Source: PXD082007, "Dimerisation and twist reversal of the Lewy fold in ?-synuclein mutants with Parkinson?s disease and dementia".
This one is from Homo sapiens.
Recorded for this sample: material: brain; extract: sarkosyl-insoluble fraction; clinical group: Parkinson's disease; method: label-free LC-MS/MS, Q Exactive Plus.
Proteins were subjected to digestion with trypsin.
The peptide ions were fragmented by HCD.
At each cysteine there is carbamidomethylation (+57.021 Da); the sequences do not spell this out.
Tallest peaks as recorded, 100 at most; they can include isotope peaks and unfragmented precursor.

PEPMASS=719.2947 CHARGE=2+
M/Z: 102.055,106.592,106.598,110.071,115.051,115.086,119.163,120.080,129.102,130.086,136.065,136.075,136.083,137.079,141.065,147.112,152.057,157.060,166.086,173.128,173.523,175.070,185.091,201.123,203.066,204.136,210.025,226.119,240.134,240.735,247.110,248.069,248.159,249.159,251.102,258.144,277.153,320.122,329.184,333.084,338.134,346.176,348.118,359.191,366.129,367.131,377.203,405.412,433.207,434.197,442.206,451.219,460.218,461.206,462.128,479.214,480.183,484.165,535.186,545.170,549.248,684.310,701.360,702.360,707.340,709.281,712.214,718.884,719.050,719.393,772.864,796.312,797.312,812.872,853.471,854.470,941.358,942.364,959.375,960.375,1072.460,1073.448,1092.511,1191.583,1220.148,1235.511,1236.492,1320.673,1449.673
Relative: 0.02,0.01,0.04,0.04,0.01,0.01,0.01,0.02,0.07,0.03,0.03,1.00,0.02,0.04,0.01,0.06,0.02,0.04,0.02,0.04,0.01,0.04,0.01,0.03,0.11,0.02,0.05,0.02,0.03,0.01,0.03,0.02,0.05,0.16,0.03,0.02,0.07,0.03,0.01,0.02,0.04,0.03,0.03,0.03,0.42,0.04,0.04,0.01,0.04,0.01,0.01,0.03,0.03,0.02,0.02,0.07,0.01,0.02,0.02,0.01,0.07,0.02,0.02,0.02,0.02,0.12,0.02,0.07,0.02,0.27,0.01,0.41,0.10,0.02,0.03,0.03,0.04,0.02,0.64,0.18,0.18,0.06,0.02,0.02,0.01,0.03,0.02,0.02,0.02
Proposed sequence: SDYLYSCGDETK (very strong)
Chemical formula: C60H88N14O25S
Calculated mass: 1436.5766 Da
Precursor mass error: -1.2 ppm
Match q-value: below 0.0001
Organism: Homo sapiens
Measured neutral mass: 1436.575 Da
Ion assignments:
| m/z | ion |
|---|---|
| 147.112 | y1 |
| 248.159 | y2 |
| 377.203 | y3 |
| 549.248 | y5 |
| 709.281 | y6 |
| 796.312 | y7 |
| 959.375 | y8 |
| 1072.460 | y9 |
| 1235.511 | y10 |
| 203.066 | b2 |
| 366.129 | b3 |
| 479.214 | b4 |
| 129.102 | y1-18 |
| 130.086 | y1-17 |
| 359.191 | y3-18 |
| 941.358 | y8-18 |
| 348.118 | b3-18 |
| 461.206 | b4-18 |
| 175.070 | a2 |
| 338.134 | a3 |
| 451.219 | a4 |
| 248.069 | int. SC |
| 249.159 | int. YL-28 |
| 251.102 | int. YS |
| 277.153 | int. YL |
| 333.084 | int. CGD |
| 462.128 | int. CGDE |
| 102.055 | immonium E |
| 136.075 | immonium Y |
| 137.079 | immonium Y+i |
| 367.131 | b3+i |
| 797.312 | y7+i |
| 942.364 | y8-18+i |
| 960.375 | y8+i |